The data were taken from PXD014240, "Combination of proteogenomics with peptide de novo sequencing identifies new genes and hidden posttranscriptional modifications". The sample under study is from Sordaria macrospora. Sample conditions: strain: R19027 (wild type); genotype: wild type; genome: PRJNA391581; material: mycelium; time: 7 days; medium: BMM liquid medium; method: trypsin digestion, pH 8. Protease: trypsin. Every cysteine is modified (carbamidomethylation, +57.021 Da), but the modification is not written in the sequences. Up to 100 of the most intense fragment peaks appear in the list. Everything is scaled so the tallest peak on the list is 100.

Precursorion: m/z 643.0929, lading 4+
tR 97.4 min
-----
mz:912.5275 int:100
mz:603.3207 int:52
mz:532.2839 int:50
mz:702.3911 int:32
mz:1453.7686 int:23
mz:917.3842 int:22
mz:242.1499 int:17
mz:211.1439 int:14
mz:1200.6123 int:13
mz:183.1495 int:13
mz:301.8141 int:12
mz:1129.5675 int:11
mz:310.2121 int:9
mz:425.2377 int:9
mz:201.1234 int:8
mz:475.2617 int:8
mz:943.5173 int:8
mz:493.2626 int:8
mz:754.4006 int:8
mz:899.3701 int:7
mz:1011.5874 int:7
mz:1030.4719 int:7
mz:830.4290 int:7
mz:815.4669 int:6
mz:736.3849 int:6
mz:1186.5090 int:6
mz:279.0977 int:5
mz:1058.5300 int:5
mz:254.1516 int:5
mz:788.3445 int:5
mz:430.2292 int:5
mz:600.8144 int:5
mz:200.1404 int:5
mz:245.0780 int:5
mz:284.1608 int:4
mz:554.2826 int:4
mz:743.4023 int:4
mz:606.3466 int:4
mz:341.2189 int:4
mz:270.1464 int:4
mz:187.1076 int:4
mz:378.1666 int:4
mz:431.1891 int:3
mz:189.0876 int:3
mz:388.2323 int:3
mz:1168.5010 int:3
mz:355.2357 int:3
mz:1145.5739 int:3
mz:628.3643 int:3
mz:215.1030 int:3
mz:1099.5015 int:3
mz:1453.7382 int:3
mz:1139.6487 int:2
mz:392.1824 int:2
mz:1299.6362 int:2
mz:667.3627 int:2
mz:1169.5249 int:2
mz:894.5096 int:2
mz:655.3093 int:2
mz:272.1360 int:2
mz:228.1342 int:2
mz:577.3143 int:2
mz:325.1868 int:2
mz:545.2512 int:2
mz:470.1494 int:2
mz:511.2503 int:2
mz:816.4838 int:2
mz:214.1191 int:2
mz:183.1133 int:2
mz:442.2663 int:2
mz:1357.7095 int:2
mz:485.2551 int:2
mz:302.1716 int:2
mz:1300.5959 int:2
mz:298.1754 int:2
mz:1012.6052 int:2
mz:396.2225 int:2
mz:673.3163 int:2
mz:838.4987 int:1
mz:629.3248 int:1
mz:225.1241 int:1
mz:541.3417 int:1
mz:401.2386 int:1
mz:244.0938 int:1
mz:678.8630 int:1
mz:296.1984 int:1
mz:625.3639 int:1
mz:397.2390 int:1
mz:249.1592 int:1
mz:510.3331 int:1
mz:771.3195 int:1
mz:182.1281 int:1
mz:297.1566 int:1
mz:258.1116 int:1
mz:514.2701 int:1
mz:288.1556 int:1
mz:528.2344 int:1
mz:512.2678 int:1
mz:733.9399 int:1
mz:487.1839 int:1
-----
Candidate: TSIQDQDELSSLLQVPLVAGSVNR, firm
Elemental formula: C109H185N31O40 | Theoretical neutral mass: 2568.3395 Da | Intensity explained: 68% | Bonds covered: 17 of 23 | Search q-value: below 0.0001 | Protein: Eukaryotic translation initiation factor 6 (spd3, A0A8S8ZJT0) | Residues: 165-188 | Stretches of unproven order: T1-S2, S10-L13, V22-R24
Ion assignments:
183.1133  int SI-H2O
183.1495  int PL-CO
187.1076  int SV
189.0876  b2
200.1404  int QV-CO
201.1234  int SI
211.1439  int PL
214.1191  int VN
228.1342  int QV
242.1499  int IQ
244.0938  int QD
245.0780  int DE
270.1464  int LSS-H2O
272.1360  y2-NH3
284.1608  b3-H2O
288.1556  int LSS
302.1716  b3
310.2121  int VPL
325.1868  int QVP
341.2189  int LQV
355.2357  int LLQ
388.2323  y3
401.2386  int LSSL
430.2292  b4
442.2663  int SLLQ
475.2617  y4
514.2701  y5-H2O
528.2344  b5-NH3
532.2839  y5
545.2512  b5
603.3207  y6
655.3093  b6-H2O
673.3163  b6
702.3911  y7
771.3195  b7-NH3
788.3445  b7
815.4669  y8
894.5096  y9-H2O
899.3701  b8-H2O
912.5275  y9
917.3842  b8
1011.5874  y10
1030.4719  b9
1099.5015  b10-H2O
1139.6487  y11
1186.5090  b11-H2O
1300.5959  b12-NH3